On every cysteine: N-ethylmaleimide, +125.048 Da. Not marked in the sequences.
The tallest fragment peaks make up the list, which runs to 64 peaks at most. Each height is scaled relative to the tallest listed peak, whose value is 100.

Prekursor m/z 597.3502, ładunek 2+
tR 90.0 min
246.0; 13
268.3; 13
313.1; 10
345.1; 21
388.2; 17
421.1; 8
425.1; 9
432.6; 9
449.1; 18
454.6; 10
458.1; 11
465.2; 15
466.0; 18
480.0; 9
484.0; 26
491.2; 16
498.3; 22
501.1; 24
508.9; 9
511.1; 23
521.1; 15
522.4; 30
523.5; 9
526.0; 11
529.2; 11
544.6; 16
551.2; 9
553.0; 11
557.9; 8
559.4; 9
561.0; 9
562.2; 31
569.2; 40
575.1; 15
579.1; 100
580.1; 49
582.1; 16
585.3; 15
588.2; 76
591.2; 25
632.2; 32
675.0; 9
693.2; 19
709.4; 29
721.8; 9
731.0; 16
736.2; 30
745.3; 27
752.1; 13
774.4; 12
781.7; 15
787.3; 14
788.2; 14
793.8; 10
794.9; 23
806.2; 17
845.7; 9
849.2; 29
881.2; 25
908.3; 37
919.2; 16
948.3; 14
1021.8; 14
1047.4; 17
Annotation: 388.2 is y3, 501.1 is y4, 632.2 is y5, 745.3 is y6, 908.3 is y7, 454.6 is y7^2, 449.1 is b4, 562.2 is b5, 693.2 is b6, 1047.4 is b9, 421.1 is a4, 588.2 is precursor-H2O^2
Peptide call: ATLYIMLLQK
ID confidence: 99%
Calculated mass: 1192.6890 Da; Matched intensity: 25%; Backbone bonds with an ion: 6 of 9; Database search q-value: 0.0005; Order taken from the database: A1-L3, L8-Q9

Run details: The sample was digested using trypsin. Which instrument and fragmentation? Orbitrap Fusion Lumos and CID. Expect fragment mass errors of up to 0.5 m/z.